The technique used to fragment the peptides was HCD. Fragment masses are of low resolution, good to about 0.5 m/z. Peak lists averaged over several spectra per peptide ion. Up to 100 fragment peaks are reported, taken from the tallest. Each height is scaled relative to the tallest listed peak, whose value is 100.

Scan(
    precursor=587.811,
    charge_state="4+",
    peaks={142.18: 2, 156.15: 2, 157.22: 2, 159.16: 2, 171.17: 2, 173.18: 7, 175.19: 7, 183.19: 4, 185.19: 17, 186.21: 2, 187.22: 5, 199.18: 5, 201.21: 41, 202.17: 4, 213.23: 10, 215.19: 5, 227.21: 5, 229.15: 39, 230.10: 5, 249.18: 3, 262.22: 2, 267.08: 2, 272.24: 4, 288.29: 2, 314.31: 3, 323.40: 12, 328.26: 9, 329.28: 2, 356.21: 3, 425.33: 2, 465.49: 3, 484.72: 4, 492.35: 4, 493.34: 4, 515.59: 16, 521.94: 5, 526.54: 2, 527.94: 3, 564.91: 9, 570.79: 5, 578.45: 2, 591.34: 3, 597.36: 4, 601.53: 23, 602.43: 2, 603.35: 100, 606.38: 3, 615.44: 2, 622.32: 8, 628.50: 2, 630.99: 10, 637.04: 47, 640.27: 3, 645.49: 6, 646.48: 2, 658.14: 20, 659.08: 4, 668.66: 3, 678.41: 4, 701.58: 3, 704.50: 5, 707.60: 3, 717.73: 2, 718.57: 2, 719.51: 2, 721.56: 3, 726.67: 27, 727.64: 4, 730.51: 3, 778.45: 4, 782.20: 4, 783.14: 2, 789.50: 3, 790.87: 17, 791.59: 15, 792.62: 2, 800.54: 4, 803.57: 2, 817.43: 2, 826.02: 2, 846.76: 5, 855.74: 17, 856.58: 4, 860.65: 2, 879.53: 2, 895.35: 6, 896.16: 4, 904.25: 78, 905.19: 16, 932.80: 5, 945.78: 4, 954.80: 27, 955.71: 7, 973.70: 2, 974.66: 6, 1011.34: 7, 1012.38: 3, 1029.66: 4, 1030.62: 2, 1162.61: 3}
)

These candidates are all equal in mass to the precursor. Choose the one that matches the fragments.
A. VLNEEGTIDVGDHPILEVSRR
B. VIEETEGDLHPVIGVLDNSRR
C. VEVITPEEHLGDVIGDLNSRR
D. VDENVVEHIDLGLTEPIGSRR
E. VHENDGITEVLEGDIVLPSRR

The answer is C. The number of matched b and y ions is 9 for A, 8 for B, 25 for C, 14 for D and 12 for E.

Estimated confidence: 99%
Interpreted peaks:
175.19: y1
645.49: y5
323.40: y5++
817.43: y7
1029.66: y9
515.59: y9++
601.53: y11++
658.14: y12++
726.67: y13++
790.87: y14++
855.74: y15++
904.25: y16++
954.80: y17++
637.04: y17+++
229.15: b2
328.26: b3
879.53: b8-H2O
201.21: a2
646.48: y5 M+1
1030.62: y9 M+1